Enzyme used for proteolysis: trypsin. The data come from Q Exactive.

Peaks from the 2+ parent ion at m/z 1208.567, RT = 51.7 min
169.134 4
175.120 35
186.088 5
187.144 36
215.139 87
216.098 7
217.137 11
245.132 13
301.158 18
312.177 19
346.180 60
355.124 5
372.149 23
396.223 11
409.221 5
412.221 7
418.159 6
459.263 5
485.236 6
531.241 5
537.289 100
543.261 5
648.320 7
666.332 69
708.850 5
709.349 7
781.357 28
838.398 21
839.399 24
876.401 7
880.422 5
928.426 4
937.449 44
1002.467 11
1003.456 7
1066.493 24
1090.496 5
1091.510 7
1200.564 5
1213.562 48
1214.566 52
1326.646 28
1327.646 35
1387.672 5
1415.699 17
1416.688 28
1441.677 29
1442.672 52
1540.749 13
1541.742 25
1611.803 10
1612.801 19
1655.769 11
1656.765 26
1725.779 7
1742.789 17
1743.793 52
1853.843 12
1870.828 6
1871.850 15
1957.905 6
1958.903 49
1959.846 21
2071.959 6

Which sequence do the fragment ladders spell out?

The neutral mass of the precursor (m/z 1208.567, 2+) is 2415.119 Da.

The y-ion series, read from the C-terminus, with a start of 19.018 (water plus a proton):
y1 175.120: +156.102 = R
y2 312.177: +137.057 = H
y? 537.289: +225.112 = tentatively P + Q, order unknown
y? 666.332: +129.043 = E
y? 781.357: +115.025 = D
y? 880.422: +99.065 = V
y? 937.449: +57.027 = G
y? 1066.493: +129.044 = E
y? 1213.562: +147.069 = F
y? 1326.646: +113.084 = L/I
y? 1441.677: +115.031 = D
y? 1540.749: +99.072 = V
y? 1655.769: +115.020 = D
y? 1742.789: +87.020 = S
MH+ - last y ion: 673.34 = an unread stretch

From the N-terminus, the b series, with one proton (1.007) as its origin:
b2 215.139: +214.132 = tentatively L/I + T, order unknown
b3 346.180: +131.041 = M
b4 459.263: +113.083 = L/I
b? 1090.496: +631.233 = an unread stretch

Across the two ladders, b 459.263 to the complement of y 1742.789: 215.08 = tentatively N + T, or Q + S, order unknown

That gives (214.132 Da)ML(215.08 Da)SDVDLFEGVDE(225.112 Da)HR; these steps do not settle the rest. L stands for leucine or isoleucine, which have the same mass.

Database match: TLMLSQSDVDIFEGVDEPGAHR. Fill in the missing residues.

TL weighs 214.132, for the gap of 214.132.
SQ weighs 215.091, for the gap of 215.08.
PGA weighs 225.111, for the gap of 225.112.
Calculated mass 2415.138 Da; observed 2415.119 Da.

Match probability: 90%
Matched peaks:
y1	175.12
a2	187.14
b2	215.14
int(SQ)	216.10
int(LM-CO)	217.14
int(LM)	245.13
y2	312.18
b3	346.18
int(SQSD)	418.16
b4	459.26
y5	537.29
y6-H2O	648.32
y6	666.33
y7	781.36
y8	880.42
y9	937.45
y10	1066.49
b10	1090.50
y11	1213.56
y11 isotope	1214.57
y12	1326.65
y12 isotope	1327.65
y13	1441.68
y14	1540.75
y15	1655.77
y16-NH3	1725.78
y16	1742.79
y17-NH3	1853.84
y18	1957.91
b18-H2O	1958.90